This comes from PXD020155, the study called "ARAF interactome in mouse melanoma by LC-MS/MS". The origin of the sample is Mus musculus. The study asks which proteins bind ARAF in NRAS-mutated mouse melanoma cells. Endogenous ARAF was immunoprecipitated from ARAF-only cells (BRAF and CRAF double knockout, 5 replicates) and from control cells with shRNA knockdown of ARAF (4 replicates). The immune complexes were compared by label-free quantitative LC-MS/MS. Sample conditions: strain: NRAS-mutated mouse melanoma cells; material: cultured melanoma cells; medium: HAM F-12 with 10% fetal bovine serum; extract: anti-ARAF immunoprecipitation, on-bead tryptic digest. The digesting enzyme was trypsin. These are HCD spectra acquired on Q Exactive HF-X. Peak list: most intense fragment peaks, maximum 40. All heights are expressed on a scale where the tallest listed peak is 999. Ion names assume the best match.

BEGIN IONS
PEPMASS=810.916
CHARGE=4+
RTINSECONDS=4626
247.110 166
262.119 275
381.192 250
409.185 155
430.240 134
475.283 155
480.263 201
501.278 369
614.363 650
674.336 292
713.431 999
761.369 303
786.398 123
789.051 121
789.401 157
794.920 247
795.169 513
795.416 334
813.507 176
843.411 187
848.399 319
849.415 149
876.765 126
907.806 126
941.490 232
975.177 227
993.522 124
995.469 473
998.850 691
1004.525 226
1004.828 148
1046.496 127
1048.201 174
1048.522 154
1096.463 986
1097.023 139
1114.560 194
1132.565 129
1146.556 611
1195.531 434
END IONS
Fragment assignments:
430.240 y4
501.278 y5 +A
614.363 y6 +I
713.431 y7 +V
475.283 y9²⁺ +HV
1004.525 y18²⁺
907.806 y25³⁺
941.490 y26³⁺ +T
975.177 y27³⁺ +T
998.850 y28³⁺ +A
247.110 b2 +VM(+15.99)
1046.496 b19²⁺
1097.023 b20²⁺ +T
1146.556 b21²⁺ +V
843.411 b23³⁺ +HV
794.920 precursor-CH4SO⁴⁺
795.169 precursor-CH4SO⁴⁺ isotope
795.416 precursor-CH4SO⁴⁺ 2nd isotope
Leading candidate: VM(+15.99)ATTGGTNLRDDIMRLDDTVHVVIATPGR
Reliability: 85%
Close rivals: VMATTGGTNLRDDIM(+15.99)RLDDTVHVVIATPGR, 5%
Mods: oxidation on M2; Share of listed intensity explained: 53%; Backbone bonds with an ion: 12 of 29; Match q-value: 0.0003; Protein match: Probable ATP-dependent RNA helicase DDX6 (Ddx6, P54823); Organism: Mus musculus; Observed mass: 3239.635 Da